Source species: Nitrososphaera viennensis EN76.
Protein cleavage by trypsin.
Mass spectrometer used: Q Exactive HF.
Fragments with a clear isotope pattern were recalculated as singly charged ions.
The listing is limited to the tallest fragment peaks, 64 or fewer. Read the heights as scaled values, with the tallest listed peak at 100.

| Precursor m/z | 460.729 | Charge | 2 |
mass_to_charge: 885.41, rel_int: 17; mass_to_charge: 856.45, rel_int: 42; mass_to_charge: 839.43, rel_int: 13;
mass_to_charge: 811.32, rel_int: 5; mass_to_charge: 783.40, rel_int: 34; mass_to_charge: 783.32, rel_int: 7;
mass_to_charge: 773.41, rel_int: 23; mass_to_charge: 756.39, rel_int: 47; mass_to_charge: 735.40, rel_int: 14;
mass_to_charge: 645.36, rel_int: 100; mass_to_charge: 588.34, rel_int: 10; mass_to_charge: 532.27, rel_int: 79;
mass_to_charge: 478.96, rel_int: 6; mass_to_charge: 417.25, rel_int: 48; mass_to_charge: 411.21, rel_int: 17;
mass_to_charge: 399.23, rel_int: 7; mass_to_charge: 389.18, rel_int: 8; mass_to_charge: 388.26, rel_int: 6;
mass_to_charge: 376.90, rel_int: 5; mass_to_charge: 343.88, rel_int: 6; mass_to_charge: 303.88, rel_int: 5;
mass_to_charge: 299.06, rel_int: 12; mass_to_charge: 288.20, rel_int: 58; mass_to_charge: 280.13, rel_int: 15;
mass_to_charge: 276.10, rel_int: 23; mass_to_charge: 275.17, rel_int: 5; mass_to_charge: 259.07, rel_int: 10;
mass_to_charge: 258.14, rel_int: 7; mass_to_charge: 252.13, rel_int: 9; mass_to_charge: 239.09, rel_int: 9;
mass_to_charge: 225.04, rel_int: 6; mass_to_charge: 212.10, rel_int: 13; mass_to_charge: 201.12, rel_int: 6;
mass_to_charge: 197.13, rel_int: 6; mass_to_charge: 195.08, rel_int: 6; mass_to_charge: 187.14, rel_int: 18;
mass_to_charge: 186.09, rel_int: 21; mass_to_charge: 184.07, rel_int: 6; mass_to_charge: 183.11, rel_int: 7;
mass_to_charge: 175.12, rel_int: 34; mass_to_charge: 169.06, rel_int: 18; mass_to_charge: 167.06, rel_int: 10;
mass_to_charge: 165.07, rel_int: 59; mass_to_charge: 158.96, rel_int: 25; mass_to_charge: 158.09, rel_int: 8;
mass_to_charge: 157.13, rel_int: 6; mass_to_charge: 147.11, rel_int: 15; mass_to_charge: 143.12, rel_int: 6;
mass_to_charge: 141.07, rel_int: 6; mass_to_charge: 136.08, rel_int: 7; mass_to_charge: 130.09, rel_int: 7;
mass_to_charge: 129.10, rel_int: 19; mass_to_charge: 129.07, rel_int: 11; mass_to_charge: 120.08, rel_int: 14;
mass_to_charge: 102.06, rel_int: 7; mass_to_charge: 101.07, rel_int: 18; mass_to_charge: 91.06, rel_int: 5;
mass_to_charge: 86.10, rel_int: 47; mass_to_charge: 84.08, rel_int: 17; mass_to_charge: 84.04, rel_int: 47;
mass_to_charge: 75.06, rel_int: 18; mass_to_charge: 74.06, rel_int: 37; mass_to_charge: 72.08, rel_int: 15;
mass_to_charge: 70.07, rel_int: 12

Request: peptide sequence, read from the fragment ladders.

Taking the precursor at m/z 460.729 with its charge of 2+, we get a neutral mass of 919.443 Da.

Stepping through the y ions from the C-terminus, beginning from water plus a proton (19.018):
y1 175.12: +156.10 = R
y2 288.20: +113.08 = L/I
y3 417.25: +129.05 = E
y4 532.27: +115.02 = D
y5 645.36: +113.09 = L/I
y6 773.41: +128.05 = Q
MH+ - last y ion: 147.04 = M(+15.99)

b-ion ladder, read starting at the N-terminus, from a single proton (1.007):
b2 276.10: +275.09 = a gap that may be M(+15.99) + Q (this step gives no order)
b3 389.18: +113.08 = L/I

Matched peptide: M(ox)QLDELR. Calculated mass: 919.443 Da. The steps do not tell L from I, so the letters chosen there are not shown by the ladders.

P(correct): 0.99
Marked peaks: 84.04: immonium E-H2O, 86.10: immonium L/I, 101.07: immonium Q, 102.06: immonium E, 158.09: y1-NH3, 175.12: y1, 212.10: b2-CH4SO, 259.07: b2-NH3, 276.10: b2, 288.20: y2, 389.18: b3, 399.23: y3-H2O, 417.25: y3, 532.27: y4, 645.36: y5, 756.39: y6-NH3, 773.41: y6